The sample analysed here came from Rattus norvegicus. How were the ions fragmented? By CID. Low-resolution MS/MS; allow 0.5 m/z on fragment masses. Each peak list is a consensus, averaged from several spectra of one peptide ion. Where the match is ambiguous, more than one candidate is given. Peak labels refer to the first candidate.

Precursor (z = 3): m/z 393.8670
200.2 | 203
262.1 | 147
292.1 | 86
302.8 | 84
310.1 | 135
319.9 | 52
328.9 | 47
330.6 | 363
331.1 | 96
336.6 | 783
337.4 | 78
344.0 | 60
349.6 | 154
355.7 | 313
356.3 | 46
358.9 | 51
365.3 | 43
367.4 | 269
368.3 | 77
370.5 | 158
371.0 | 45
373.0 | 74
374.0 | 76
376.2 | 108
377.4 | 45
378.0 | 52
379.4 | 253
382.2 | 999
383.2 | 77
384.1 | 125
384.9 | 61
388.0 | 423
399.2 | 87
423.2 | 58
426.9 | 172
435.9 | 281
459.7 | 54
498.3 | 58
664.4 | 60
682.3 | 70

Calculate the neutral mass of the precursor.
1178.579 Da, which is the difference m/z − 1.00728 multiplied by 3.

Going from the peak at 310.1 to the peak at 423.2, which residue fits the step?
Spacing 113.1 -> leucine or isoleucine (L/I), residue mass 113.1.

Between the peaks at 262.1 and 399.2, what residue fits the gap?
Peak-to-peak difference 137.1; matches histidine (H), residue mass 137.1.

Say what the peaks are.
{"y2": 262.1, "y3": 399.2, "y3^2": 200.2, "y4": 498.3, "y6^2": 328.9, "y7^2": 379.4, "y8^2": 435.9, "y9^3": 336.6, "y10^3": 355.7, "b3": 310.1, "b4": 423.2, "b7": 682.3, "b9^2": 459.7, "y8-H2O^2": 426.9, "b3-H2O": 292.1, "b8-H2O^2 or y3-NH3": 382.2, "prec-H2O^3": 388.0}

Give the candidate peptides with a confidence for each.
DGHLTGTVHSR
Certainty: firm, 99%